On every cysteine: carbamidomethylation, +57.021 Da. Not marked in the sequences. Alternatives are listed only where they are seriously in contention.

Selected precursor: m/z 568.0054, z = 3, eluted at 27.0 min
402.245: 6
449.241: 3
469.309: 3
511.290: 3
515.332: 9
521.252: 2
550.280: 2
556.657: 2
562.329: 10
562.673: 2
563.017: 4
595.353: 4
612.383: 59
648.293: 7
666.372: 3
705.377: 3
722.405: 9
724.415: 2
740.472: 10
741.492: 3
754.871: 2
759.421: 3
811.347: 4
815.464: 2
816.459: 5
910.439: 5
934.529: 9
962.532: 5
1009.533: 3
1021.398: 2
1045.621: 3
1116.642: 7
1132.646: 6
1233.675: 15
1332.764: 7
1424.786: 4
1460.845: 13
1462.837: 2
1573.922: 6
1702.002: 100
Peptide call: KIQVTSTGFKPIVQR [99%]
Precursor mass error: +0.4 ppm; Explained intensity: 76%; Organism: Flavobacterium johnsoniae; Neutral mass: 1700.994 Da; Order not fixed by the main ion series: T7-G8, V13-R15
What each peak is: 402.25 = y3; 469.31 = b4; 515.33 = y4; 562.33 = precursor-17^3+; 595.35 = y5-17; 612.38 = y5; 722.41 = y13-17^2+; 740.47 = y6; 815.46 = b8; 962.53 = b9; 1045.62 = y9; 1132.65 = y10; 1233.68 = y11; 1332.76 = y12; 1460.85 = y13; 1573.92 = y14; 1702.00 = precursor

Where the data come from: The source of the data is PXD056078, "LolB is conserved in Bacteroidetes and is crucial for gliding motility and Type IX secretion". The sample under study is from Flavobacterium johnsoniae. The proteins underwent trypsin digestion. For these measurements the instrument was timsTOF Pro.